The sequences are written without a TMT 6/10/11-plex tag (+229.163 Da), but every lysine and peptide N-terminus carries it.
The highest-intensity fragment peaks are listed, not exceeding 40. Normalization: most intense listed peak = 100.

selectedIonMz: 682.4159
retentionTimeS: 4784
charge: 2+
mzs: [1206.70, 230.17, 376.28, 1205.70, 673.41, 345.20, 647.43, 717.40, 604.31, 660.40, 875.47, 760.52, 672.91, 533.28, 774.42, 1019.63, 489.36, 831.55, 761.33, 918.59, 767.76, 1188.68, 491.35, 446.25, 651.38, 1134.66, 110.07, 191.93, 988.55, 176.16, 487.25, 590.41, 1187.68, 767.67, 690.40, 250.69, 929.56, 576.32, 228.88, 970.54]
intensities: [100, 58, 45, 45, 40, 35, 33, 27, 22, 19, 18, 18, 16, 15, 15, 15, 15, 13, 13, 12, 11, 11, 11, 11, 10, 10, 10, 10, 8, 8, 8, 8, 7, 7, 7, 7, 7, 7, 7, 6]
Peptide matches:
#1 DTSALGTIK [0.99]
Chemical formula: C54[13C]8H108N12[15N]2O19; Calculated mass: 1362.8124 Da; Error: +3.5 ppm; Explained intensity: 57%; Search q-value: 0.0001; Measured neutral mass: 1362.817 Da
Assigned peaks: y1 (376.28), y2 (489.36), y3 (590.41), y4 (647.43), y5 (760.52), y6 (831.55), y7 (918.59), y8 (1019.63), b1 (345.20), b2 (446.25), b3 (533.28), b4 (604.31), b5 (717.40), b6 (774.42), b7 (875.47), b8 (988.55), b8-H2O (970.54), a4 (576.32), parent-H2O^2 (673.41), tag ion (230.17)

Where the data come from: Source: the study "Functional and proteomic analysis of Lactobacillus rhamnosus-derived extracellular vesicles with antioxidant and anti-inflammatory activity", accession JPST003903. The sample derives from Lacticaseibacillus rhamnosus. The sample: strain: BS-Pro-8 (KCTC 15876BP); material: bacterial vesicles (extracellular vesicles and cell-derived vesicles, pooled); method: TMT 6-plex, nano-LC C18, Orbitrap Exploris 480; tmt channels: extracellular vesicles and cell-derived vesicles. Enzyme: trypsin. Which fragmentation method? HCD.